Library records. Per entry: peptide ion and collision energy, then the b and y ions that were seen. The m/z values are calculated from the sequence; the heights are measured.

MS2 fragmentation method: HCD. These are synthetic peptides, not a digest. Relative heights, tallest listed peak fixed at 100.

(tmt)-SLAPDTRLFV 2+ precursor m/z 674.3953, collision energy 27
265.155;2(y2) 317.202;4(b1)
430.286;5(b2) 485.780;7(b7²⁺)
501.323;11(b3) 542.322;4(b8²⁺)
615.856;8(b9²⁺) 635.388;100(y5)
713.403;93(b5) 847.467;6(y7)
918.504;3(y8) 1031.588;2(y9)

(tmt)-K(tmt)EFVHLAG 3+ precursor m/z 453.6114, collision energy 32
147.076;4(y2) 260.160;2(y3)
358.739;6(b2²⁺) 432.273;27(b3²⁺)
481.807;100(b4²⁺) 550.337;68(b5²⁺)
863.539;1(b3) 962.608;4(b4)

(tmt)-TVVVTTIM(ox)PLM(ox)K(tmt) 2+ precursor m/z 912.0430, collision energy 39
331.218;64(b1) 376.276;38(y1)
430.286;90(b2) 523.311;7(y2)
529.355;100(b3) 628.423;54(b4)
729.471;25(b5) 733.448;15(y4)
830.518;21(b6) 943.603;11(b7)
1090.638;4(b8)

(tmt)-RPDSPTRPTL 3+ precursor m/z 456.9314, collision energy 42
132.102;4(y1) 193.639;10(b1²⁺)
233.150;5(y2) 242.166;2(b2²⁺)
299.679;100(b3²⁺) 330.202;9(y3)
342.706;2(y6²⁺) 343.195;16(b4²⁺)
386.222;2(y7²⁺) 386.271;3(b1)
391.722;1(b5²⁺) 442.245;15(b6²⁺)
483.324;2(b2) 486.303;3(y4)
520.296;1(b7²⁺) 587.351;9(y5)
598.351;4(b3) 684.404;15(y6)
771.436;15(y7) 883.484;2(b6)
886.463;1(y8) 983.516;3(y9)

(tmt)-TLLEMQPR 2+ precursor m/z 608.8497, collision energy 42
175.119;31(y1) 272.172;57(y2)
331.218;59(b1) 400.230;8(y3)
444.302;57(b2) 531.271;45(y4)
557.386;49(b3) 660.313;11(y5)
686.429;100(b4) 773.397;13(y6)
817.469;20(b5) 886.482;15(y7)
945.528;7(b6)

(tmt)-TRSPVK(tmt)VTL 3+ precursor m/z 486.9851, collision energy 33
233.150;1(y2) 244.163;1(b2²⁺)
287.679;1(b3²⁺) 487.319;100(b2)

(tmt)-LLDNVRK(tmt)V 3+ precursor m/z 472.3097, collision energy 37
316.226;3(y3²⁺) 343.254;25(b1)
365.760;5(y4²⁺) 422.782;100(y5²⁺)
456.338;16(b2) 470.793;10(b6²⁺)
475.344;39(y2) 480.295;5(y6²⁺)
536.837;16(y7²⁺) 571.365;77(b3)
685.408;30(b4) 784.477;7(b5)

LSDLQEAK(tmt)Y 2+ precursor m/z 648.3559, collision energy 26
182.081;3(y1) 201.123;11(b2)
316.150;52(b3) 429.234;13(b4)
434.242;6(y5²⁺) 490.784;4(y6²⁺)
539.339;40(y2) 548.298;1(y7²⁺)
557.293;17(b5) 557.819;19(b8²⁺)
591.814;2(y8²⁺) 610.376;74(y3)
686.336;6(b6) 739.419;100(y4)
757.373;4(b7) 867.477;72(y5)
980.561;12(y6) 1095.588;10(y7)
1182.620;4(y8)

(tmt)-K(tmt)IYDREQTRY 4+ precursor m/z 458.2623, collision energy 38
182.081;13(y1) 294.218;22(b1²⁺)
338.182;9(y2) 350.760;40(b2²⁺)
378.906;15(b5³⁺) 421.920;8(b6³⁺)
426.720;56(y6²⁺) 432.291;31(b3²⁺)
439.230;24(y3) 464.606;6(b7³⁺)
484.233;5(y7²⁺) 489.805;100(b4²⁺)
565.765;9(y8²⁺) 567.289;20(y4)
622.307;15(y9²⁺) 632.377;5(b6²⁺)
696.331;16(y5)

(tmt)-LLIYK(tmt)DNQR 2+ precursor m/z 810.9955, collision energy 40
175.119;37(y1) 303.178;8(y2)
343.254;67(b1) 417.220;100(y3)
456.338;58(b2) 532.247;11(y4)
569.422;35(b3) 602.889;11(b6²⁺)
659.910;6(b7²⁺) 889.505;8(y5)
1052.569;16(y6) 1165.653;22(y7)
1204.771;12(b6) 1278.737;31(y8)
1446.872;14(b8)

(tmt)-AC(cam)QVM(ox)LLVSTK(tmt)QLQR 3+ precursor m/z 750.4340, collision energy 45
175.119;44(y1) 301.207;36(b1)
303.178;8(y2) 416.262;7(y3)
451.293;12(y5²⁺) 461.238;52(b2)
501.816;7(y6²⁺) 544.320;10(y4)
545.333;7(y7²⁺) 589.297;100(b3)
594.867;5(y8²⁺) 651.409;5(y9²⁺)
688.365;60(b4) 707.951;3(y10²⁺)
835.400;12(b5) 901.578;6(y5)
917.520;2(b12²⁺) 948.484;4(b6)
1002.626;7(y6) 1089.658;29(y7)
1188.726;21(y8) 1301.810;15(y9)
1414.894;7(y10)

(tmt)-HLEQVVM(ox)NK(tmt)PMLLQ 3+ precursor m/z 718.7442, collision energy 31
147.076;39(y1) 260.160;21(y2)
305.182;3(b3²⁺) 367.229;8(b1)
369.211;74(b4²⁺) 373.245;3(y3)
418.745;42(b5²⁺) 468.279;13(b6²⁺)
480.313;5(b2) 541.797;11(b7²⁺)
601.338;32(y5) 609.356;16(b3)
709.409;3(y10²⁺) 737.414;26(b4)
777.447;100(b9²⁺) 836.483;24(b5)
891.494;18(b11²⁺) 935.551;13(b6)
948.036;24(b12²⁺) 958.596;5(y6)
1004.578;11(b13²⁺) 1072.639;8(y7)
1219.674;8(y8)

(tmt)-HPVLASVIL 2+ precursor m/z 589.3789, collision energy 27
245.186;51(y2) 338.721;22(b4²⁺)
367.229;11(b1) 374.239;59(b5²⁺)
417.755;100(b6²⁺) 467.290;43(b7²⁺)
523.832;27(b8²⁺) 563.350;11(b3)
676.434;8(b4) 747.471;11(b5)
834.503;19(b6) 933.572;57(b7)
1046.656;3(b8)

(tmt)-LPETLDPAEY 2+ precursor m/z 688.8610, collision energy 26
182.081;4(y1) 311.124;4(y2)
343.254;5(b1) 479.214;17(y4)
569.350;4(b3) 594.241;2(y5)
670.397;6(b4) 783.481;17(b5)
898.508;100(b6) 1066.598;21(b8)
1195.641;7(b9)